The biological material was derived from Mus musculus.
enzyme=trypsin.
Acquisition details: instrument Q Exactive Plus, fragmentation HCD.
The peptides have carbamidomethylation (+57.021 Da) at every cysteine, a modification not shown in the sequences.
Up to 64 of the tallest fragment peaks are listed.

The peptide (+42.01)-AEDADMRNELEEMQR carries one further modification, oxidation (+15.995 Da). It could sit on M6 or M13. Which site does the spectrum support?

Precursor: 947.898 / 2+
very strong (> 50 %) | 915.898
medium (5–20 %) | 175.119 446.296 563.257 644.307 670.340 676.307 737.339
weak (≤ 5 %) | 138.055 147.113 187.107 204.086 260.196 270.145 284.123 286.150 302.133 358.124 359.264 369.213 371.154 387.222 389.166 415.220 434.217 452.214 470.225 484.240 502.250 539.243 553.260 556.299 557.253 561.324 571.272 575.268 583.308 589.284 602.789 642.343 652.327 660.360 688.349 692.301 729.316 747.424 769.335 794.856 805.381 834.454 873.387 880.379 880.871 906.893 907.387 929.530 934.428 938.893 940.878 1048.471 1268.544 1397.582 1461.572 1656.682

ion(s): y3 at 434.217, y4 at 563.257 and y8 at 1048.471 | fits: M6 | does not fit: M13. The modified site is M6, giving (+42.01)-AEDADM(+15.99)RNELEEMQR.

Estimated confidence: firm, 99%
Assignments: [(175.119, "y1"), (286.150, "y2-NH3"), (358.124, "b3"), (434.217, "y3"), (563.257, "y4"), (602.789, "y9(2+)"), (644.307, "y10-CH4SO(2+)"), (676.307, "y10(2+)"), (692.301, "y5"), (737.339, "y12-CH4SO(2+)"), (769.335, "y12(2+)"), (805.381, "y6"), (915.898, "parent-CH4SO(2+)"), (934.428, "y7"), (938.893, "parent-H2O(2+)"), (1048.471, "y8"), (1397.582, "b12-CH4SO"), (1461.572, "b12"), (1656.682, "b14-CH4SO")]